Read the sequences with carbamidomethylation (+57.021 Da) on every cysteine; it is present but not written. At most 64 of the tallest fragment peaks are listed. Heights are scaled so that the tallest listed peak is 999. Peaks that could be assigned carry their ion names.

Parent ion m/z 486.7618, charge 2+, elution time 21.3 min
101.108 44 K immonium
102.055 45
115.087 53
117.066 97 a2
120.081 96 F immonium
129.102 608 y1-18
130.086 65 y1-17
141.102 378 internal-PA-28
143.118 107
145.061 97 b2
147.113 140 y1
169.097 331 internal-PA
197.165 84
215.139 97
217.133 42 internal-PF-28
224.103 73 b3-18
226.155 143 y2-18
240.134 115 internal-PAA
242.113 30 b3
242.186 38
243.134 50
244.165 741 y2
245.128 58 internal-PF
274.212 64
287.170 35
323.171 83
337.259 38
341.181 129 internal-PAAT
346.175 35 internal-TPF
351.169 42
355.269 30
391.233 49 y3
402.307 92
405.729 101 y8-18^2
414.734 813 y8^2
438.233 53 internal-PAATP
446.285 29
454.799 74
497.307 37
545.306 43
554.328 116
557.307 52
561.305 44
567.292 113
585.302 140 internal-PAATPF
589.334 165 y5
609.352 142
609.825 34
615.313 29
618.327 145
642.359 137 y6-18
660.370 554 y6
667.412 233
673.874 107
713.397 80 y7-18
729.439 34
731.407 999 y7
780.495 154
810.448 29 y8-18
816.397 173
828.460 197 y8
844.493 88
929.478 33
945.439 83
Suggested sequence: GSPAATPFPK (prob. 99%)
PTMs: none
Monoisotopic mass: 971.5076 Da
Precursor mass error: +1.5 ppm
Bonds covered: 7 of 9
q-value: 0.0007
Measured neutral mass: 971.509 Da
Probably mixed in: KLLGPLGM[+15.9949]K (2+, m/z 486.80): b2 242.186, y3 351.169, b3 355.269, y5 561.305, y6 618.327, y8 844.493

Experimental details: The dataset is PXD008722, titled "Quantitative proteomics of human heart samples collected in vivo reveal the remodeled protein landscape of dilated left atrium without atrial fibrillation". This sample is of Homo sapiens origin. Sample conditions: material: right atrium biopsy; clinical group: mitral valve regurgitation; fraction: 6. Enzyme: trypsin. Peptides were fragmented with HCD and the spectra were recorded on Q Exactive.